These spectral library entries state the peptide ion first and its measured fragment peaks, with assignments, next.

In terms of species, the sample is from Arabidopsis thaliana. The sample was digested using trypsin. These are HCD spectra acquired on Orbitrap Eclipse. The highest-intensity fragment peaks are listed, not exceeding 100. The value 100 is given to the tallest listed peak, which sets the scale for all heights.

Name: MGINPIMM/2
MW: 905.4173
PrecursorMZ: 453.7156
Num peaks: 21
86.096 54 immonium L/I
104.052 100 immonium M
120.080 35
133.031 25
150.058 68 y_1
183.149 19 internal-PI-CO
189.070 11 b_2
190.562 8
211.143 13 internal-PI
257.134 7
281.099 41 y_2
302.153 17 b_3
325.185 9 internal-INP
376.017 10
416.196 33 b_4
417.190 9
466.541 8
496.226 24 b_5-NH3
513.251 23 b_5
626.323 10 b_6
718.821 9
Probability: 0.99